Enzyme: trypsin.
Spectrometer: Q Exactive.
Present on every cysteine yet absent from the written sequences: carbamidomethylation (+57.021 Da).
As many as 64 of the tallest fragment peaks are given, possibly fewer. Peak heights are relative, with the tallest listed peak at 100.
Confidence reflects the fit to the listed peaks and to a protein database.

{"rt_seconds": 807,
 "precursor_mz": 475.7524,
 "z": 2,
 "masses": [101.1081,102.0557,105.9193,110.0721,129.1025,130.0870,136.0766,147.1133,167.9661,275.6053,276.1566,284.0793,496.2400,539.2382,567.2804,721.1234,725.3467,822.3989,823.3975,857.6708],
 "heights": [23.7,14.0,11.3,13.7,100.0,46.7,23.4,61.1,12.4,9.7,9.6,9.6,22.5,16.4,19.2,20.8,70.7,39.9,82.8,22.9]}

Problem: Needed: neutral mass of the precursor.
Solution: By the relation M = (m/z − 1.00728) × 2, M is 949.490 Da.

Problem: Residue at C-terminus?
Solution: Lysine, i.e. K.

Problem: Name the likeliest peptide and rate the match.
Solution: KPGTAGYEK
Reliability: 0.99

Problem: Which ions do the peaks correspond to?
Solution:
129.1025 y1-H2O
725.3467 y7
147.1133 y1
130.0870 y1-NH3
822.3989 y8
101.1081 a1
136.0766 immonium Y
496.2400 y4
567.2804 y5
102.0557 immonium E
276.1566 y2

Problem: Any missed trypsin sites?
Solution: No missed sites.

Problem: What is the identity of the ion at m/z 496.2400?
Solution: The peak at m/z 496.2400 is the ion y4, which here means the last 4 residues (GYEK), charge 1+.

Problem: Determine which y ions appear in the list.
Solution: y1, y2, y4, y5, y7 and y8.

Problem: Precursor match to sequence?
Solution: Theoretical m/z 475.7507; mass error +3.5 ppm.